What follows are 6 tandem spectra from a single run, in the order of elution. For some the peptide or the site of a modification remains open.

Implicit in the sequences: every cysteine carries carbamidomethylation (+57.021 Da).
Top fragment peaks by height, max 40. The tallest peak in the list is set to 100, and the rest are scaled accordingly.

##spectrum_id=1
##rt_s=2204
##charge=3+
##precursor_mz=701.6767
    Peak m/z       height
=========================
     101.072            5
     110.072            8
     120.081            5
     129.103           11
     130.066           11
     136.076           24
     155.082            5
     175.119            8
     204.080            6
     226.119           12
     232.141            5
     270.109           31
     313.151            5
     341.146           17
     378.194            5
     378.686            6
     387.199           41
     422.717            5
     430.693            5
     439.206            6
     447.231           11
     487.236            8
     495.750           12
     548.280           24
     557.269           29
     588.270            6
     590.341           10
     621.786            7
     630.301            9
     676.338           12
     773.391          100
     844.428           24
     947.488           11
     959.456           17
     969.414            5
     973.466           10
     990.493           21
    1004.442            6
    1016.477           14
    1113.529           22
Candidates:
  LPQHRGWN[+0.9840]PGDAPQTSQGR (toss-up)
  LPQ[+0.9840]HRGWNPGDAPQTSQGR (long shot)
Annotation (first sequence):
| m/z | ion |
|---|---|
| 175.119 | y(1)+ |
| 232.141 | y(2)+ |
| 447.231 | y(4)+ |
| 548.280 | y(5)+ |
| 676.338 | y(6)+ |
| 773.391 | y(7)+ |
| 387.199 | y(7)++ |
| 844.428 | y(8)+ |
| 422.717 | y(8)++ |
| 959.456 | y(9)+ |
| 1016.477 | y(10)+ |
| 1113.529 | y(11)+ |
| 557.269 | y(11)++ |
| 990.493 | b(8)+ |
| 495.750 | b(8)++ |
| 630.301 | b(11)++ |
| 378.194 | y(7)-H2O++ |
| 378.686 | y(7)-NH3++ |
| 973.466 | b(8)-NH3+ |
| 487.236 | b(8)-NH3++ |
| 621.786 | b(11)-NH3++ |
| 155.082 | PG internal |
| 226.119 | PQ internal |
| 270.109 | N[+0.9840]PG internal |
| 341.146 | PGDA internal |
| 101.072 | immonium Q |
| 110.072 | immonium H |

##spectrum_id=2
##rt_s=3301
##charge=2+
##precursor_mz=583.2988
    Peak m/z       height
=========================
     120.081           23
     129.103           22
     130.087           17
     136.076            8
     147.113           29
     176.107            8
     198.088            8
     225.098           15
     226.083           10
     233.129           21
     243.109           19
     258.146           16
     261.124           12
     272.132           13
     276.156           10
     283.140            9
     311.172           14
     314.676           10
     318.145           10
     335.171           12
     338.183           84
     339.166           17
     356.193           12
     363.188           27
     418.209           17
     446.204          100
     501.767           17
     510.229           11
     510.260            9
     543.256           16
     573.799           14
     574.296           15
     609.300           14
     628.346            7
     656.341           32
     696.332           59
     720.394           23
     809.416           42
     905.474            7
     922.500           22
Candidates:
  QNLLSVGDYR via the M+1 peak (very likely)
Annotation:
| m/z | ion |
|---|---|
| 338.183 | y(2)+ |
| 510.229 | y(4)+ |
| 609.300 | y(5)+ |
| 696.332 | y(6)+ |
| 809.416 | y(7)+ |
| 922.500 | y(8)+ |
| 243.109 | b(2)+ |
| 356.193 | b(3)+ |
| 905.474 | y(8)-NH3+ |
| 510.260 | y(9)-NH3++ |
| 225.098 | b(2)-H2O+ |
| 226.083 | b(2)-NH3+ |
| 339.166 | b(3)-NH3+ |
| 573.799 | prec-H2O++ |
| 574.296 | prec-NH3++ |
| 136.076 | immonium Y |

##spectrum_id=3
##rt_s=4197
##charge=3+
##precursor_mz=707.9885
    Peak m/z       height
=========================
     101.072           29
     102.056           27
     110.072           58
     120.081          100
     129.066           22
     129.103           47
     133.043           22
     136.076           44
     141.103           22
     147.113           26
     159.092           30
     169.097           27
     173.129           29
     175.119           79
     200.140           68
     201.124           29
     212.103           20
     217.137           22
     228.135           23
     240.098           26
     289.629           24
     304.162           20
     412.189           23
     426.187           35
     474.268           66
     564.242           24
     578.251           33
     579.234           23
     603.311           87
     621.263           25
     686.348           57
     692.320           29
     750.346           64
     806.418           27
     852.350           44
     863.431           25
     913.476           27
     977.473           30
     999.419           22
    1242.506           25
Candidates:
  QQAMHLCFENLM[+15.9949]EGIER (very likely)
Annotation:
| m/z | ion |
|---|---|
| 175.119 | y(1)+ |
| 304.162 | y(2)+ |
| 474.268 | y(4)+ |
| 603.311 | y(5)+ |
| 750.346 | y(6)+ |
| 863.431 | y(7)+ |
| 977.473 | y(8)+ |
| 686.348 | y(6)-CH4SO+ |
| 913.476 | y(8)-CH4SO+ |
| 240.098 | b(2)-NH3+ |
| 578.251 | b(5)-H2O+ |
| 579.234 | b(5)-NH3+ |
| 289.629 | b(5)-H2O++ |
| 692.320 | b(6)-NH3+ |
| 852.350 | b(7)-NH3+ |
| 426.187 | b(7)-H2O++ |
| 999.419 | b(8)-NH3+ |
| 564.242 | b(9)-H2O++ |
| 1242.506 | b(10)-NH3+ |
| 621.263 | b(10)-H2O++ |
| 101.072 | a(1)+ |
| 200.140 | NL-CO internal |
| 228.135 | NL internal |
| 102.056 | immonium E |
| 110.072 | immonium H |
| 120.081 | immonium F |
| 133.043 | immonium C(cam) |

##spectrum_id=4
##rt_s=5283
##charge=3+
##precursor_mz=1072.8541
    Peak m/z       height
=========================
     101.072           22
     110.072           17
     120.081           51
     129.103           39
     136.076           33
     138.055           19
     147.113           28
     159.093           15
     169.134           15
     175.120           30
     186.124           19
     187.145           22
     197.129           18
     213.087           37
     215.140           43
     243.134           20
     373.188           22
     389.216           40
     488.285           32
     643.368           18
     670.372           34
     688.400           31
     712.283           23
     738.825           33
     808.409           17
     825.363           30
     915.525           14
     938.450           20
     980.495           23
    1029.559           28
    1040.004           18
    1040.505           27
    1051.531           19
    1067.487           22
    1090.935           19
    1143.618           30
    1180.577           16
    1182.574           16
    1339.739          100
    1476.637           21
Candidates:
  EIPDPDSAELLCCTFQPVNNNLTVVGNAK via the M+1 peak (very likely)
Annotation:
| m/z | ion |
|---|---|
| 147.113 | y(1)+ |
| 389.216 | y(4)+ |
| 488.285 | y(5)+ |
| 688.400 | y(7)+ |
| 915.525 | y(9)+ |
| 1029.559 | y(10)+ |
| 1143.618 | y(11)+ |
| 1339.739 | y(13)+ |
| 670.372 | y(13)++ |
| 243.134 | b(2)+ |
| 825.363 | b(8)+ |
| 1067.487 | b(10)+ |
| 1180.577 | b(11)+ |
| 129.103 | y(1)-H2O+ |
| 215.140 | a(2)+ |
| 169.134 | PV-CO internal |
| 197.129 | PV internal |
| 213.087 | PD internal |
| 373.188 | FQP internal |
| 101.072 | immonium Q |
| 120.081 | immonium F |

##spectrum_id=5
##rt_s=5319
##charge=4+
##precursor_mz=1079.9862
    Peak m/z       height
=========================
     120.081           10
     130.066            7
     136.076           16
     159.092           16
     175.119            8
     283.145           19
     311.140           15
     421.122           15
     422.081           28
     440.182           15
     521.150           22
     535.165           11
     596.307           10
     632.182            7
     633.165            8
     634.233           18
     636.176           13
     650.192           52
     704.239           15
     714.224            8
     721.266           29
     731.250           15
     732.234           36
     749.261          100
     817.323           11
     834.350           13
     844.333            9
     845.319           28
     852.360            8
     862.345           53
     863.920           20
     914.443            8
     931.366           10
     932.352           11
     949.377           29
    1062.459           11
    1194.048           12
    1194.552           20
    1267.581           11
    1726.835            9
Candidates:
  YFEVEEADGNKQWWFGGGCDLTPTYLNQEDAVHFHR via the M+1 peak (toss-up)
Annotation:
| m/z | ion |
|---|---|
| 175.119 | y(1)+ |
| 596.307 | y(4)+ |
| 1726.835 | y(14)+ |
| 863.920 | y(14)++ |
| 914.443 | y(15)++ |
| 1194.048 | y(21)++ |
| 1267.581 | y(22)++ |
| 311.140 | b(2)+ |
| 440.182 | b(3)+ |
| 283.145 | a(2)+ |
| 120.081 | immonium F |
| 136.076 | immonium Y |
| 159.092 | immonium W |
| 1194.552 | y(21)++ isotope |

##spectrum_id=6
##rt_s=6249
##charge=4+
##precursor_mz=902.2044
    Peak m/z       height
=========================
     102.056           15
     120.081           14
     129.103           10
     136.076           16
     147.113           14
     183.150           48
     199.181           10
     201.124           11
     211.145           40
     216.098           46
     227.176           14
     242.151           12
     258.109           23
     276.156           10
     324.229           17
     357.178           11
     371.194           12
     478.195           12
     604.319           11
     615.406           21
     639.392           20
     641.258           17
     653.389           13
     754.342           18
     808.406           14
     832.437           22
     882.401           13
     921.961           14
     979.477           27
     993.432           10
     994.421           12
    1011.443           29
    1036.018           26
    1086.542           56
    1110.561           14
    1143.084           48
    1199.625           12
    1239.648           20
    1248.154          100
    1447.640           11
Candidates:
  TNFDYLQEVPILTLDVNEDFKDKYESLVEK via the M+1 peak (very likely)
Annotation:
| m/z | ion |
|---|---|
| 147.113 | y(1)+ |
| 276.156 | y(2)+ |
| 1110.561 | y(9)+ |
| 921.961 | y(15)++ |
| 979.477 | y(16)++ |
| 1036.018 | y(17)++ |
| 1086.542 | y(18)++ |
| 1143.084 | y(19)++ |
| 1199.625 | y(20)++ |
| 1248.154 | y(21)++ |
| 832.437 | y(21)+++ |
| 216.098 | b(2)+ |
| 478.195 | b(4)+ |
| 641.258 | b(5)+ |
| 754.342 | b(6)+ |
| 882.401 | b(7)+ |
| 1011.443 | b(8)+ |
| 129.103 | y(1)-H2O+ |
| 1239.648 | y(21)-NH3++ |
| 993.432 | b(8)-H2O+ |
| 994.421 | b(8)-NH3+ |
| 183.150 | PI-CO internal |
| 199.181 | IL-CO internal |
| 201.124 | SL internal |
| 211.145 | PI internal |
| 227.176 | IL internal |
| 242.151 | LQ internal |
| 258.109 | QE internal |
| 324.229 | PIL internal |
| 357.178 | QEV internal |
| 371.194 | LQE internal |
| 653.389 | PILTLD internal |
| 102.056 | immonium E |
| 120.081 | immonium F |
| 136.076 | immonium Y |

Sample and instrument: Material from Homo sapiens was analysed. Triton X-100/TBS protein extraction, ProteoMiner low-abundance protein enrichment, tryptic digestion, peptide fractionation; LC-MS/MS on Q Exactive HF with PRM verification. Sample conditions: material: bladder tissue; method: LC-MS/MS, Q Exactive HF. Digestion of the proteins employed trypsin. The fragmentation method was HCD.